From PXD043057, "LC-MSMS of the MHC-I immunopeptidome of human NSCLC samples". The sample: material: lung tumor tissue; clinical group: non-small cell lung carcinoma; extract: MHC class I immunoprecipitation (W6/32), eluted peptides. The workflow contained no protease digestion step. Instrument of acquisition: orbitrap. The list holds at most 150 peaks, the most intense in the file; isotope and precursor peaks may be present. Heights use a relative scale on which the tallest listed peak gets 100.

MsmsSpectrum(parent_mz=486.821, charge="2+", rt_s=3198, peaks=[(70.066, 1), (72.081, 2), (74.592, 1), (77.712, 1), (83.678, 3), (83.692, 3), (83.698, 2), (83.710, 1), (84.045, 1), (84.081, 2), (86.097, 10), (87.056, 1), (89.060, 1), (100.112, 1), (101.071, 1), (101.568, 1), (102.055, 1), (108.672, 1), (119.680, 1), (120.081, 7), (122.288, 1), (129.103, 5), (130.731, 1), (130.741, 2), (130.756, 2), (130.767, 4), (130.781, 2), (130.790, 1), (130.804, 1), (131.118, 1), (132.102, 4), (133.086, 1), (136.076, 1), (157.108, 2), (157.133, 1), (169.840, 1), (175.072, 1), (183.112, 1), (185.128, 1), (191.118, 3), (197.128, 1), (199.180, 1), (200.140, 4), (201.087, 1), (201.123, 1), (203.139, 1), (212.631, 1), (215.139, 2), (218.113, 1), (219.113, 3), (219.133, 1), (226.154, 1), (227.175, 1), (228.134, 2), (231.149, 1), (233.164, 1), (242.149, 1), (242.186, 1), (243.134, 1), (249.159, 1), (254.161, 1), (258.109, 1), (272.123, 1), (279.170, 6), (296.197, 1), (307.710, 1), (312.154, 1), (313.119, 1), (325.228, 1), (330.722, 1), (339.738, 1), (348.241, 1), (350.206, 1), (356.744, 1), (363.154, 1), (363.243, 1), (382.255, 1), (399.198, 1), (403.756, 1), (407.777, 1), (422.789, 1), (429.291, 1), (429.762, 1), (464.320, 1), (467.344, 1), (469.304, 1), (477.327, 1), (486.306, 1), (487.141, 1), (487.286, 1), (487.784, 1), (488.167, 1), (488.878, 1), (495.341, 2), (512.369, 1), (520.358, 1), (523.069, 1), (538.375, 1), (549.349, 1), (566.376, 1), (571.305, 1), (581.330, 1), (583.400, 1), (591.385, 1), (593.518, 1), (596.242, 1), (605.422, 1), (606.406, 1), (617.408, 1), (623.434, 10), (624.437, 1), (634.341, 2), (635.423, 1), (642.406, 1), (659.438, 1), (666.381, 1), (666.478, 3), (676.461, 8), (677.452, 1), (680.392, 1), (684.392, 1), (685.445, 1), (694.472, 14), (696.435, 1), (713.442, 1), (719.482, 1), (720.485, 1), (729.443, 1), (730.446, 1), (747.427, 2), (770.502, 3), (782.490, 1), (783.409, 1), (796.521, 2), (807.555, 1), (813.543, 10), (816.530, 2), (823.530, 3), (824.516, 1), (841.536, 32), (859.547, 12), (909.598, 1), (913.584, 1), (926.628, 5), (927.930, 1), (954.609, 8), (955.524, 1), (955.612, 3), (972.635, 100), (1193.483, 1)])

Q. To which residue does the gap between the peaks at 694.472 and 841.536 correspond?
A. The match is phenylalanine (F): gap 147.064, residue mass 147.068.

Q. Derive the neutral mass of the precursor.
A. From (m/z − 1.00728) × 2 we get 971.627 Da.

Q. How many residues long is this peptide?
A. A total of 8 residues.

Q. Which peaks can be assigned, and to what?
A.
972.635,precursor
841.536,b7
694.472,b6
813.543,a7
86.097,L/I immonium
623.434,b5
676.461,b6-18
120.081,F immonium
279.170,y2
132.102,y1
823.530,b7-18
666.478,a6
84.081,K-17 immonium
495.341,b4
816.530,y7
70.066,P immonium
824.516,b7-17
254.161,b2
606.406,b5-17
677.452,b6-17
467.344,a4
382.255,b3
350.206,y3
477.327,b4-18
591.385,y5
624.437,b5+i
719.482,y6
605.422,b5-18
296.197,y5^2
720.485,y6+i

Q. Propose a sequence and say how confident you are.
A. RPKLKAFL, probability 0.99

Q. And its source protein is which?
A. Glutathione S-transferase P (GSTP1, P09211), residues 187 to 194.

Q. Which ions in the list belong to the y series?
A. y1, y2, y3, y5, y6 and y7.

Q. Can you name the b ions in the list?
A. b2, b3, b4, b5, b6 and b7.

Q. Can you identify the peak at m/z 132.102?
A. m/z 132.102, ion y1, the last residue (L), charge 1+.